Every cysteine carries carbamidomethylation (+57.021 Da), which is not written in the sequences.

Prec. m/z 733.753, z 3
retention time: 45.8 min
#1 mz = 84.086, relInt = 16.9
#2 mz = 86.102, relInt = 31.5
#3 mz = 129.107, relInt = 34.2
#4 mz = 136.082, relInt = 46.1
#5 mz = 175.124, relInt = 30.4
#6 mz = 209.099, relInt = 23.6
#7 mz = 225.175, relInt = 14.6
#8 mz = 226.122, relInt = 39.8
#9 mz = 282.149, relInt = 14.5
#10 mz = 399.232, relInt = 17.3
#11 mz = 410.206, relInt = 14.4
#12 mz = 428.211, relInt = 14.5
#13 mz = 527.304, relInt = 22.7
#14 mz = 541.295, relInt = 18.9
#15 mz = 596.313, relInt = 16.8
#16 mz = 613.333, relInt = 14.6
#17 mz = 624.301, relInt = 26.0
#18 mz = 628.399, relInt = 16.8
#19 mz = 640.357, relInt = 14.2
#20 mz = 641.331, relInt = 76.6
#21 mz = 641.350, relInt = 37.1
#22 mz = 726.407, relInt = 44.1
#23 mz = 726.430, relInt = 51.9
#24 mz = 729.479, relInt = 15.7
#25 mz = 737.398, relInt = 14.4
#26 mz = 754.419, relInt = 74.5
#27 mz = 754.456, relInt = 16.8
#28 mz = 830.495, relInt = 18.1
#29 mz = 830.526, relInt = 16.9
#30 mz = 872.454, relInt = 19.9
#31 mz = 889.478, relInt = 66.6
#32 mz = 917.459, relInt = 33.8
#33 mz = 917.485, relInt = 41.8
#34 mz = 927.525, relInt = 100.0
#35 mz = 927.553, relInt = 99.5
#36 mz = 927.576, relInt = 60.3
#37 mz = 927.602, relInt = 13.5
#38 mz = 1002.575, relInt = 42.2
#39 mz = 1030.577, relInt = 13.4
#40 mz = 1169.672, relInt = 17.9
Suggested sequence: RIEAGNIYINKPTTGAIVLR, high, 99%
Calculated mass: 2198.2535 Da | Share of listed intensity explained: 53% | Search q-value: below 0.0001 | Neutral mass: 2198.237 Da | Stretches of unproven order: R1-E3, A4-G5, N10-K11, G15-L19
Annotated peaks:
#1 mz = 84.086, relInt = 16.9, ann = none
#2 mz = 86.102, relInt = 31.5, ann = none
#3 mz = 129.107, relInt = 34.2, ann = none
#4 mz = 136.082, relInt = 46.1, ann = none
#5 mz = 175.124, relInt = 30.4, ann = y1
#6 mz = 209.099, relInt = 23.6, ann = none
#7 mz = 225.175, relInt = 14.6, ann = none
#8 mz = 226.122, relInt = 39.8, ann = none
#9 mz = 282.149, relInt = 14.5, ann = none
#10 mz = 399.232, relInt = 17.3, ann = b3
#11 mz = 410.206, relInt = 14.4, ann = none
#12 mz = 428.211, relInt = 14.5, ann = int(PTTGA)
#13 mz = 527.304, relInt = 22.7, ann = b5
#14 mz = 541.295, relInt = 18.9, ann = int(PTTGAI)
#15 mz = 596.313, relInt = 16.8, ann = none
#16 mz = 613.333, relInt = 14.6, ann = a6
#17 mz = 624.301, relInt = 26.0, ann = b6-NH3
#18 mz = 628.399, relInt = 16.8, ann = y6
#19 mz = 640.357, relInt = 14.2, ann = none
#20 mz = 641.331, relInt = 76.6, ann = b6
#21 mz = 641.350, relInt = 37.1, ann = none
#22 mz = 726.407, relInt = 44.1, ann = none
#23 mz = 726.430, relInt = 51.9, ann = a7
#24 mz = 729.479, relInt = 15.7, ann = y7
#25 mz = 737.398, relInt = 14.4, ann = b7-NH3
#26 mz = 754.419, relInt = 74.5, ann = b7
#27 mz = 754.456, relInt = 16.8, ann = none
#28 mz = 830.495, relInt = 18.1, ann = y8
#29 mz = 830.526, relInt = 16.9, ann = none
#30 mz = 872.454, relInt = 19.9, ann = none
#31 mz = 889.478, relInt = 66.6, ann = a8
#32 mz = 917.459, relInt = 33.8, ann = none
#33 mz = 917.485, relInt = 41.8, ann = b8
#34 mz = 927.525, relInt = 100.0, ann = none
#35 mz = 927.553, relInt = 99.5, ann = y9
#36 mz = 927.576, relInt = 60.3, ann = none
#37 mz = 927.602, relInt = 13.5, ann = none
#38 mz = 1002.575, relInt = 42.2, ann = a9
#39 mz = 1030.577, relInt = 13.4, ann = b9
#40 mz = 1169.672, relInt = 17.9, ann = y11

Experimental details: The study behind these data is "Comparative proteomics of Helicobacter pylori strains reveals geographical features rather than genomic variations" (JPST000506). Recorded for this sample: organism: Helicobacter pylori. Proteolysis: trypsin.